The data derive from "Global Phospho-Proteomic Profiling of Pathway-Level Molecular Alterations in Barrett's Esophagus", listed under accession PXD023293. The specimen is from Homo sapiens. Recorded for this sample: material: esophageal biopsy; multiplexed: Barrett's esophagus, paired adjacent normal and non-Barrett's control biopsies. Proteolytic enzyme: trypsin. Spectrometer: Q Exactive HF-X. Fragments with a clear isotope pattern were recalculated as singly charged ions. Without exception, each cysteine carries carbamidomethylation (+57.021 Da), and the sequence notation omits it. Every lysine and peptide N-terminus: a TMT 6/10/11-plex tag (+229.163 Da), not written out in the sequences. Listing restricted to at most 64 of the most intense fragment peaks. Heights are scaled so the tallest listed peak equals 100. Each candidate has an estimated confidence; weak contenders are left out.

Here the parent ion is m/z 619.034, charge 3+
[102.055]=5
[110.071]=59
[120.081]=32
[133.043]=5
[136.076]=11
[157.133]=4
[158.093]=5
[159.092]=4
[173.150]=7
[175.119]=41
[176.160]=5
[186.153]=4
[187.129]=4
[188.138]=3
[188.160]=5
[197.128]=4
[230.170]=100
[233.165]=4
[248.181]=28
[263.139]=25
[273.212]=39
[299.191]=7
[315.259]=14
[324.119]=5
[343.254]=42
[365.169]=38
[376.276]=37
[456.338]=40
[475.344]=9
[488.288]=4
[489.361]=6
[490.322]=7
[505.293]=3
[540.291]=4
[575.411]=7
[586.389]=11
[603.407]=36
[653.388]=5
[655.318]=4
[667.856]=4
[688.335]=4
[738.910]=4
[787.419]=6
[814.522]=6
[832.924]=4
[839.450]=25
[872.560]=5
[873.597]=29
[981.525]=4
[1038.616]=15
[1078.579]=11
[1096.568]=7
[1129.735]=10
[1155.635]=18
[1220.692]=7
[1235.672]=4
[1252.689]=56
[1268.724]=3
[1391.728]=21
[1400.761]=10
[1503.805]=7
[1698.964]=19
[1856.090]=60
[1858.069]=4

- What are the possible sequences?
  LLFPPTYKFDR
Conf.: 99%

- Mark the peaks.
  imm. F (120.081) | imm. Y (136.076) | y_1-NH3 (158.093) | y_1 (175.119) | cleaved tag (230.170) | a_1 (315.259) | b_1 (343.254) | b_2 (456.338) | a_3 (575.411) | b_3 (603.407) | int PTYKFD (981.525) | y_7 (1155.635) | y_8-NH3 (1235.672) | y_8 (1252.689)

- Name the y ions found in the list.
  y1, y7 and y8.

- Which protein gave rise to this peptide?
  Inositol polyphosphate 5-phosphatase K (INPP5K, Q9BT40), residues 241 to 251.